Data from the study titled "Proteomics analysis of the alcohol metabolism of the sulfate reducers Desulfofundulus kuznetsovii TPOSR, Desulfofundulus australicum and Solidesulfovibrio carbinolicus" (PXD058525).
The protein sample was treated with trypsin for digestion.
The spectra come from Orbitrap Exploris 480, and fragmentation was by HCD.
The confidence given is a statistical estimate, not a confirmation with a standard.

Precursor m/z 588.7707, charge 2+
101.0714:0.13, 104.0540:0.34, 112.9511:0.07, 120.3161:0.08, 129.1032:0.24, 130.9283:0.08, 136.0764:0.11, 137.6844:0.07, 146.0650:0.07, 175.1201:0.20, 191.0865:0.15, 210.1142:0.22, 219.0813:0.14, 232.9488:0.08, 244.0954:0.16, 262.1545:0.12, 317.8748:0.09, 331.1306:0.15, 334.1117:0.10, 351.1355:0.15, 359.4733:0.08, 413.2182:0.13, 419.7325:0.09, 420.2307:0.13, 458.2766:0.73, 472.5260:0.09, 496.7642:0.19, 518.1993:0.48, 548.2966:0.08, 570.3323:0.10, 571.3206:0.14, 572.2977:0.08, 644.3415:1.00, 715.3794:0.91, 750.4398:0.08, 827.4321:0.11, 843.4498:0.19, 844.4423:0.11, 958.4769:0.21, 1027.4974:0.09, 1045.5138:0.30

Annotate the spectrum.
175.1201 [y1 +R], 262.1545 [y2 +S], 458.2766 [y4 +PV], 644.3415 [y6 +GE], 715.3794 [y7 +A], 843.4498 [y8 +Q], 958.4769 [y9 +D], 1045.5138 [y10 +S], 219.0813 [b2 +MS], 334.1117 [b3 +D], 413.2182 [y8-H2O++], 1027.4974 [y10-H2O], 191.0865 [a2], 244.0954 [internal DQ], 331.1306 [internal SDQ], 101.0714 [Imm-Q], 104.0540 [Imm-M]

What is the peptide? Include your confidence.
MSDQAGEPVSR [firm, 99%]

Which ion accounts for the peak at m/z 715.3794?
m/z 715.3794 = y7; the last 7 residues (AGEPVSR), charge 1+.